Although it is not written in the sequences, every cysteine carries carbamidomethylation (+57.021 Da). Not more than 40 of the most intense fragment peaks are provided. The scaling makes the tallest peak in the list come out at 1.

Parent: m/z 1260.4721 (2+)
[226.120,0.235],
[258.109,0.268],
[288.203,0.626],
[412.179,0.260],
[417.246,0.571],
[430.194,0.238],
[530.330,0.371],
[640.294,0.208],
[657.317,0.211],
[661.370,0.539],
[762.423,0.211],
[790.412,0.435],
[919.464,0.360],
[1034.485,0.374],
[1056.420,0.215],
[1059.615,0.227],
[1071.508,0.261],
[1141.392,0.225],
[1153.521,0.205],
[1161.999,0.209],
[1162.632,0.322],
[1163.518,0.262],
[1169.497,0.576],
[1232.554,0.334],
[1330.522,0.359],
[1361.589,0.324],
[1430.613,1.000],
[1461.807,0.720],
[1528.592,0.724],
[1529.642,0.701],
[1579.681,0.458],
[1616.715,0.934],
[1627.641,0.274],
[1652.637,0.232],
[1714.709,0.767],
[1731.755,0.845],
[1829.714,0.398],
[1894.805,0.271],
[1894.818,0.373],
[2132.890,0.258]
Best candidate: TAAGEYDSVS(+79.97)ES(+79.97)EDEEMLEIR - almost certain, 98%
Modified residues: phosphorylation on S10 and phosphorylation on S12; Elemental formula: C96H152N24O49P2S; Monoisotopic mass: 2518.9336 Da; Species: Homo sapiens; Order not fixed by the main ion series: T1-E5, Y6-E11, I20-R21
Explained peaks:
226.120: b3-H2O+
258.109: AGE internal
288.203: y2+
412.179: b5-H2O+
417.246: y3+
430.194: b5+
530.330: y4+
661.370: y5+
790.412: y6+
919.464: y7+
1034.485: y8+
1163.518: y9+
1232.554: y10-H3PO4+
1330.522: y10+
1361.589: y11-H3PO4+
1528.592: y12-H3PO4+
1829.714: y15-H3PO4+

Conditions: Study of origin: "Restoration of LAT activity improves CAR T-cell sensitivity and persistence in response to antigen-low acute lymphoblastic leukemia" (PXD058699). Taxon: Homo sapiens. The protein sample was treated with trypsin for digestion. Acquisition instrument: Q Exactive HF-X. Peaks come from MaxQuant's processed lists, in which most multiply charged fragments are given as 1+.